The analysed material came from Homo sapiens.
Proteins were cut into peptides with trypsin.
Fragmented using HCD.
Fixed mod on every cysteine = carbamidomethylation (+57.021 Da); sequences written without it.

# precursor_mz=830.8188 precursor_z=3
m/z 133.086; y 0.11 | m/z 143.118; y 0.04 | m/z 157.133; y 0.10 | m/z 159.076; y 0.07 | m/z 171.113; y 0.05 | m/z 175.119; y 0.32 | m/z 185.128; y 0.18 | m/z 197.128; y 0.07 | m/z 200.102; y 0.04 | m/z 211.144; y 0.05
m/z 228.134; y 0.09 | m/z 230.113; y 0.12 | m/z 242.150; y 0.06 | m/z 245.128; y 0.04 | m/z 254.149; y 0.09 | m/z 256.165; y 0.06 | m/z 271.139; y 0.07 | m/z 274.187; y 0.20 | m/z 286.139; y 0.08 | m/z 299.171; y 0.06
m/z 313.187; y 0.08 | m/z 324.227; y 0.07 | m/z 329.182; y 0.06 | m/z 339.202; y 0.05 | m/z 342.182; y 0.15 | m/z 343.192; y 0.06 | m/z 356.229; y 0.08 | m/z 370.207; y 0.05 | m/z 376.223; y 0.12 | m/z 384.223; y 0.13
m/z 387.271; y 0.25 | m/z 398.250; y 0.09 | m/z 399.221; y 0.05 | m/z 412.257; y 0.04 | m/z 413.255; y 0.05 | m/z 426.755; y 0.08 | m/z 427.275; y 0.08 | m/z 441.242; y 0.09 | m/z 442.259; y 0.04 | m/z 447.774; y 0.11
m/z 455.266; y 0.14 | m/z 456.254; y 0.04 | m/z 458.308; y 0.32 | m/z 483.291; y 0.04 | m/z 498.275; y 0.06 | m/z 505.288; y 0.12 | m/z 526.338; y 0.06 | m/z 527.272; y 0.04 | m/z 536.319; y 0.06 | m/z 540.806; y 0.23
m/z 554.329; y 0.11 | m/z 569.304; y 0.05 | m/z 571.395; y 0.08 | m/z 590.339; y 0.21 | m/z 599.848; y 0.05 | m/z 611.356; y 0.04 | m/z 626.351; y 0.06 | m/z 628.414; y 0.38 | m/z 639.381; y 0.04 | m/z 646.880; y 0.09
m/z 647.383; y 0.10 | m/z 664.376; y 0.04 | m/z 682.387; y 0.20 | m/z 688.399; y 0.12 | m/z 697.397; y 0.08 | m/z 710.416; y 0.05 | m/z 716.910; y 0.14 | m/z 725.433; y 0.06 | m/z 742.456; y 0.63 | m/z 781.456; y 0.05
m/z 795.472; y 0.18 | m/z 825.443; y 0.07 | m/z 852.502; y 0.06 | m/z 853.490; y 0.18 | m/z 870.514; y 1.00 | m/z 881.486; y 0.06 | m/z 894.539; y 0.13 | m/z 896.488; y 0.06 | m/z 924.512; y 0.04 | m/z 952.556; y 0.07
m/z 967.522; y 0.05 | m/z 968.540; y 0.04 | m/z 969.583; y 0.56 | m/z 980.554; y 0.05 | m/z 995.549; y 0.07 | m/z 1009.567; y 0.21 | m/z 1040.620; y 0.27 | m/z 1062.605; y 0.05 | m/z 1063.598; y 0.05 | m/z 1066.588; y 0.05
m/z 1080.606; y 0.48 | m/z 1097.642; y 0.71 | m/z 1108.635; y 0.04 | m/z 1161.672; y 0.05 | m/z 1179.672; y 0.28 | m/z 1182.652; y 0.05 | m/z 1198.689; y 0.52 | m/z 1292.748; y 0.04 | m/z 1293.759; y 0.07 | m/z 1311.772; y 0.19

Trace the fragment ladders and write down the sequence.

Precursor: m/z 830.8188; charge: 3+; neutral mass: 2489.435 Da.

With water plus a proton (19.018) as the starting point, the y ladder from the C-terminus reads:
y1 175.119: +156.101 = R
y2 274.187: +99.068 = V
y3 387.271: +113.084 = L/I
y4 458.308: +71.037 = A
y5 571.395: +113.087 = L/I
y6 628.414: +57.019 = G
y7 742.456: +114.042 = N
y8 870.514: +128.058 = Q
y9 969.583: +99.069 = V
y10 1040.620: +71.037 = A
y11 1097.642: +57.022 = G
y12 1198.689: +101.047 = T
y13 1311.772: +113.083 = L/I
Delta (MH+ - last y): 1178.67 = a gap, left open

b ladder (N-terminus first), start = proton (1.007):
b2 185.128: +184.121 = a gap that could be A + L/I
b3 256.165: +71.037 = A
b4 313.187: +57.022 = G
b5 384.223: +71.036 = A
b6 441.242: +57.019 = G
b7 554.329: +113.087 = L/I
b8 682.387: +128.058 = Q
b9 795.472: +113.085 = L/I
b10 894.539: +99.067 = V
b11 1009.567: +115.028 = D
b12 1080.606: +71.039 = A
b13 1179.672: +99.066 = V
b14 1292.748: +113.076 = L/I

Partial sequence: <gap 184.121>AGAGLQLVDAVLTGAVQNGLALVR. Any L could be I.

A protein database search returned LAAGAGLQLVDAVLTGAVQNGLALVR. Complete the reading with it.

Gap 184.121 -> LA (184.121)
Total: 2489.433 Da calculated, 2489.435 Da from the precursor.

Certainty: 0.99
Annotated peaks: 143.118 = GL-CO internal; 157.133 = a2; 159.076 = TG internal; 171.113 = GL internal; 175.119 = y1; 185.128 = b2; 200.102 = AAG internal; 228.134 = VQ internal; 230.113 = TGA internal; 242.150 = LQ internal; 256.165 = b3; 271.139 = AAGA internal; 274.187 = y2; 286.139 = VDA internal; 299.171 = GLQ internal; 313.187 = b4; 329.182 = TGAV internal; 356.229 = a5; 370.207 = AGLQ internal; 384.223 = b5; 387.271 = y3; 399.221 = LVDA internal; 412.257 = GLQL internal; 441.242 = b6; 458.308 = y4; 526.338 = a7; 536.319 = b7-H2O; 540.806 = y11-NH3++; 554.329 = b7; 571.395 = y5; 599.848 = y12++; 628.414 = y6; 647.383 = y13-H2O++; 664.376 = b8-H2O; 682.387 = b8; 725.433 = y7-NH3; 742.456 = y7; 795.472 = b9; 853.490 = y8-NH3; 870.514 = y8; 894.539 = b10; 952.556 = y9-NH3; 969.583 = y9; 1009.567 = b11; 1040.620 = y10; 1080.606 = b12; 1097.642 = y11; 1161.672 = b13-H2O; 1179.672 = b13; 1198.689 = y12; 1292.748 = b14; 1293.759 = y13-H2O; 1311.772 = y13